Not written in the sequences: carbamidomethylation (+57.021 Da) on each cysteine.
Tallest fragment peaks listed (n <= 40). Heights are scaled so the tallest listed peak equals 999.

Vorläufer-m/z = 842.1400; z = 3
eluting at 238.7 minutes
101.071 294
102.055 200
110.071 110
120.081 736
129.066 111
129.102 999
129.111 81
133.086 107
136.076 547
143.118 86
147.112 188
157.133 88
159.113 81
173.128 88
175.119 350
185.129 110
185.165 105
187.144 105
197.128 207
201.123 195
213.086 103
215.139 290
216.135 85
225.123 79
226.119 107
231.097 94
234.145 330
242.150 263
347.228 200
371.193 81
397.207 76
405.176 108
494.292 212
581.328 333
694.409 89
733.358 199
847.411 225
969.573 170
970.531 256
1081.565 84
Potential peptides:
  LTKLQSVQALTEIQEFISFISK isolated at M+1	90%
Monoisotopic mass: 2522.3996 Da | Protein: DNA-dependent protein kinase catalytic subunit (PRKDC, P78527) | Residues: 3126-3147 | Protein's organism: Homo sapiens | Precursor neutral mass: 2523.398 Da (M+1 peak) | Residues whose order the peaks leave open: L1-T2, K3-A9, L10-Q14, E15-F16
Peak identities: 129.102 = y1-H2O, 120.081 = imm(F), 581.328 = y5, 234.145 = y2, 101.071 = imm(Q), 215.139 = b2, 242.150 = internal LQ, 970.531 = y8, 494.292 = y4, 197.128 = b2-H2O, 102.055 = imm(E), 347.228 = y3, 201.123 = internal IS, 147.112 = y1, 969.573 = b9, 185.129 = internal AL, 405.176 = internal QEF, 187.144 = a2, 213.086 = internal TE-H2O, 231.097 = internal TE, 694.409 = y6, 157.133 = internal AL-CO, 173.128 = internal IS-CO, 216.135 = y2-H2O, 1081.565 = y9-NH3, 371.193 = internal EIQ

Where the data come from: The sample analysed here came from Homo sapiens. Sample conditions: material: primary fibroblasts; treatment: untreated control; extract: nuclear protein fraction; method: LC-MS/MS Q Exactive, data-dependent, label-free. The sample was digested using trypsin. Peptides were fragmented with HCD.